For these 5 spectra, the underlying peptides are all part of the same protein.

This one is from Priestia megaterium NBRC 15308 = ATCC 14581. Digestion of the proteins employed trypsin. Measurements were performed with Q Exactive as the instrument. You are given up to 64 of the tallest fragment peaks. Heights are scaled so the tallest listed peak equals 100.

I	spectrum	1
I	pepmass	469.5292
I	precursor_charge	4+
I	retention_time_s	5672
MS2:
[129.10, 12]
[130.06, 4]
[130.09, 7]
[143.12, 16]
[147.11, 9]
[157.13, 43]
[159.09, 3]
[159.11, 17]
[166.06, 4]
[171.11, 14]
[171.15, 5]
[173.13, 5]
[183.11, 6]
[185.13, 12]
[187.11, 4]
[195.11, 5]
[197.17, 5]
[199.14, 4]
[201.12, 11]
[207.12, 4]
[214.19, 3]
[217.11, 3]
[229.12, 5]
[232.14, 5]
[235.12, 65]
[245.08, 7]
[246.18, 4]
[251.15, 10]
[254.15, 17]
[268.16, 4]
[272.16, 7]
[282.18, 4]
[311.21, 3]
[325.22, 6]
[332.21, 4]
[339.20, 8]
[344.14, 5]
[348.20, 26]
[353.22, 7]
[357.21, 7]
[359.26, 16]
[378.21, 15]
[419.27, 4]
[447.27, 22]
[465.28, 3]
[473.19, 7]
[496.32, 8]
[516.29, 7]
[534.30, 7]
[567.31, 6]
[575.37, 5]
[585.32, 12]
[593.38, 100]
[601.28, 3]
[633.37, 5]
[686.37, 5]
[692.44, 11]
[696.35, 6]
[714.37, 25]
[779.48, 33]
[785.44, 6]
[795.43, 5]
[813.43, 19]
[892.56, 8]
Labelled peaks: 147.11 (y1), 246.18 (y2), 359.26 (y3), 496.32 (y4), 593.38 (y5), 692.44 (y6), 779.48 (y7), 892.56 (y8), 357.21 (b3), 585.32 (b5), 714.37 (b6), 813.43 (b7), 129.10 (y1-H2O), 130.09 (y1-NH3), 339.20 (b3-H2O), 567.31 (b5-H2O), 696.35 (b6-H2O), 795.43 (b7-H2O), 214.19 (a2), 686.37 (a6), 785.44 (a7), 254.15 (int. ALS-H2O), 272.16 (int. ALS), 344.14 (int. DLD), 348.20 (int. PHL), 447.27 (int. VPHL), 473.19 (int. DLDE)
Suggested sequence: KLDLDEVVALSVPHLVK
Conf.: almost certain

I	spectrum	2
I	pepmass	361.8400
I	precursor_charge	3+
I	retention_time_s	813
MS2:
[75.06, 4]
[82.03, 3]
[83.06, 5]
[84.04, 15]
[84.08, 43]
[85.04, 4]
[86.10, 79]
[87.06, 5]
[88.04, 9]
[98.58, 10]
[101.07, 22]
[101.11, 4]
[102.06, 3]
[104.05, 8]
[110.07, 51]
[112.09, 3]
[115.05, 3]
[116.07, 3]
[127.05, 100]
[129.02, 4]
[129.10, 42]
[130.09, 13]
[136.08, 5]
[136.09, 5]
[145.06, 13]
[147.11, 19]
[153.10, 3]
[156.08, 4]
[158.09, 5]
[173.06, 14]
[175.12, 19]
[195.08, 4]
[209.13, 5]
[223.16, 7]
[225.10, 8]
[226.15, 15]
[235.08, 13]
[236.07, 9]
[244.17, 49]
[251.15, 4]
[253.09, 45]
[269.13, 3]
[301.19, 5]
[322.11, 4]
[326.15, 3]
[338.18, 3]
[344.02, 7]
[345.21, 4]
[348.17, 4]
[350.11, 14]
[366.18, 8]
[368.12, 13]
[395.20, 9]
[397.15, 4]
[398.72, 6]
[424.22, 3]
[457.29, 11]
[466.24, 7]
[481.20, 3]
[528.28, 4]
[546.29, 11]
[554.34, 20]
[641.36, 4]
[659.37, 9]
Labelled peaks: 147.11 (y1), 244.17 (y2), 345.21 (y3), 546.29 (y5), 659.37 (y6), 398.72 (y7^2), 173.06 (b2), 129.10 (y1-H2O), 130.09 (y1-NH3), 226.15 (y2-H2O), 528.28 (y5-H2O), 641.36 (y6-H2O), 145.06 (a2), 338.18 (int. HIS), 366.18 (int. DHI), 368.12 (int. DDH), 84.08 (imm K-NH3), 86.10 (imm L/I), 87.06 (imm N), 88.04 (imm D), 101.11 (imm K), 110.07 (imm H)
Suggested sequence: GDDHISNTPK
Conf.: almost certain

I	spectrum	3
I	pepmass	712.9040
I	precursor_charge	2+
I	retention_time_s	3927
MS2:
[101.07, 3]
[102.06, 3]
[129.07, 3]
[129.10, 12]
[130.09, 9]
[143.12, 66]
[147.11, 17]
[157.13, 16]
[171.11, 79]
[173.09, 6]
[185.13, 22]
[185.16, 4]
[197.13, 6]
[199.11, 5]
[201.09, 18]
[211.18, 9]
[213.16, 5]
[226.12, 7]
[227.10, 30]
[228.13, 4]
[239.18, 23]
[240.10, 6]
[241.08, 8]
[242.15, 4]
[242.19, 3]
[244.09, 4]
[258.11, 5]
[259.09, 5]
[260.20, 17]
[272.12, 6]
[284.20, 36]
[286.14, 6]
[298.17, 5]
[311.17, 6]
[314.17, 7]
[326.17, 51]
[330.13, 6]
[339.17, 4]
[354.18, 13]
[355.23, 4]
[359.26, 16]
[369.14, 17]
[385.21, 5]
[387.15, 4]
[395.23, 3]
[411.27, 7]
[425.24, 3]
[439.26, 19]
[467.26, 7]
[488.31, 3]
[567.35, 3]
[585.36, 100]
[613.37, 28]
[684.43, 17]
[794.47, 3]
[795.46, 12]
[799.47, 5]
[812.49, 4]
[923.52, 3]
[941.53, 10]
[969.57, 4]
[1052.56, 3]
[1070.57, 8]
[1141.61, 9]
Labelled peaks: 147.11 (y1), 260.20 (y2), 359.26 (y3), 488.31 (y4), 585.36 (y5), 684.43 (y6), 812.49 (y7), 941.53 (y8), 1070.57 (y9), 1141.61 (y10), 171.11 (b2), 284.20 (b3), 355.23 (b4), 129.10 (y1-H2O), 130.09 (y1-NH3), 242.19 (y2-H2O), 567.35 (y5-H2O), 794.47 (y7-H2O), 795.46 (y7-NH3), 923.52 (y8-H2O), 1052.56 (y9-H2O), 143.12 (a2), 157.13 (int. LA-CO), 173.09 (int. AE-CO), 185.13 (int. LA), 185.16 (int. VL-CO), 197.13 (int. VP), 199.11 (int. PE-CO), 201.09 (int. AE), 213.16 (int. VL), 227.10 (int. PE), 228.13 (int. QV), 240.10 (int. EQ-H2O), 241.08 (int. EE-H2O), 258.11 (int. EQ), 259.09 (int. EE), 314.17 (int. LAE), 326.17 (int. VPE), 330.13 (int. AEE), 369.14 (int. EEQ-H2O), 387.15 (int. EEQ), 439.26 (int. PEVL), 101.07 (imm Q), 102.06 (imm E)
Suggested sequence: AVLAEEQVPEVLK
Conf.: almost certain

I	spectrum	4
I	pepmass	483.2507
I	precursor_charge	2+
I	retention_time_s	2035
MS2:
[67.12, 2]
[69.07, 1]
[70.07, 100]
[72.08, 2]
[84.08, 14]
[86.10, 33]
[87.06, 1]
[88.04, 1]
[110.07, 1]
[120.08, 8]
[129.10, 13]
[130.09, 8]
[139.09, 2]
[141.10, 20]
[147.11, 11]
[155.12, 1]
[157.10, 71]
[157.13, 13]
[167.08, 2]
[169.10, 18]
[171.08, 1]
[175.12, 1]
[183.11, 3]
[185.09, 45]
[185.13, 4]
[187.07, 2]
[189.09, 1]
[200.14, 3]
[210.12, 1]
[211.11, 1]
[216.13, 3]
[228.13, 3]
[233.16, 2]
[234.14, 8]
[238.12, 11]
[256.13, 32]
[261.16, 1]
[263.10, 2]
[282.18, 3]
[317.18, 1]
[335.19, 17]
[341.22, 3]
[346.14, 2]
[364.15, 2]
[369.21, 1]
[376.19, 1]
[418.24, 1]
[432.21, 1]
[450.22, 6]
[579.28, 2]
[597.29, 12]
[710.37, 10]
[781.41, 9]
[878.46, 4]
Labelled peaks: 147.11 (y1), 234.14 (y2), 335.19 (y3), 450.22 (y4), 597.29 (y5), 710.37 (y6), 781.41 (y7), 878.46 (y8), 185.09 (b2), 256.13 (b3), 369.21 (b4), 129.10 (y1-H2O), 130.09 (y1-NH3), 216.13 (y2-H2O), 317.18 (y3-H2O), 432.21 (y4-H2O), 579.28 (y5-H2O), 167.08 (b2-H2O), 238.12 (b3-H2O), 157.10 (a2), 228.13 (a3), 341.22 (a4), 141.10 (int. PA-CO), 157.13 (int. AL-CO), 169.10 (int. PA), 171.08 (int. TS-H2O), 185.13 (int. AL), 189.09 (int. TS), 233.16 (int. LF-CO), 261.16 (int. LF), 263.10 (int. FD), 282.18 (int. PAL), 346.14 (int. FDT-H2O), 364.15 (int. FDT), 376.19 (int. LFD), 70.07 (imm P), 84.08 (imm K-NH3), 86.10 (imm L/I), 88.04 (imm D), 120.08 (imm F)
Suggested sequence: SPALFDTSK
Conf.: almost certain

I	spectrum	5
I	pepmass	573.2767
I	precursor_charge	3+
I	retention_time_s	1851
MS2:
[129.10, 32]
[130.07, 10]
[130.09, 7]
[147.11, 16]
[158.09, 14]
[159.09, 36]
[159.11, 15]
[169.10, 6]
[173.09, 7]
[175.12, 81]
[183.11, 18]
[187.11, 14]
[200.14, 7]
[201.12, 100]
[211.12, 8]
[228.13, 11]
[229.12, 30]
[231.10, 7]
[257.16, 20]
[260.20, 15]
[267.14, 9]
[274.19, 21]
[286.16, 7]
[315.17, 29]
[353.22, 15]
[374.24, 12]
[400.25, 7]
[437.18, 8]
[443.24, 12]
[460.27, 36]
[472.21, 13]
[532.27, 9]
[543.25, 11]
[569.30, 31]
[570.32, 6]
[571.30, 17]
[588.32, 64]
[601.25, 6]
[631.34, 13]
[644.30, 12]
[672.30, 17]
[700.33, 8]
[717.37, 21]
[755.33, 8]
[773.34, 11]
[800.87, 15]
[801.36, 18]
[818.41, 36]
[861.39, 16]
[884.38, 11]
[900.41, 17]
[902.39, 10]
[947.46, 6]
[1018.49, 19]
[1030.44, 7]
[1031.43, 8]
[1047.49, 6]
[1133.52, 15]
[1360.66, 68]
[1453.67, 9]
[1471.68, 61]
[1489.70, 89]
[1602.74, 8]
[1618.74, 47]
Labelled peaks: 175.12 (y1), 274.19 (y2), 460.27 (y3), 588.32 (y4), 717.37 (y5), 818.41 (y6), 947.46 (y7), 1018.49 (y8), 1133.52 (y9), 1360.66 (y11), 1489.70 (y12), 1618.74 (y13), 229.12 (b2), 700.33 (b6), 900.41 (b8), 158.09 (y1-NH3), 257.16 (y2-NH3), 443.24 (y3-NH3), 570.32 (y4-H2O), 571.30 (y4-NH3), 286.16 (y4-NH3^2), 1471.68 (y12-H2O), 800.87 (y13-H2O^2), 801.36 (y13-NH3^2), 201.12 (a2), 231.10 (int. ET), 472.21 (int. EARD), 543.25 (int. EQWV), 159.09 (imm W)
Suggested sequence: VEEARDAETEQWVR
Conf.: almost certain

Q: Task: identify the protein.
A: Glutamate--tRNA ligase (gltX, A0A0B6ADX5).

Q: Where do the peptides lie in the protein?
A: GDDHISNTPK (215-224), SPALFDTSK (312-320), KLDLDEVVALSVPHLVK (331-347), VEEARDAETEQWVR (351-364), AVLAEEQVPEVLK (400-412).

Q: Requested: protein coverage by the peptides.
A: 63 of 485 residues (13%).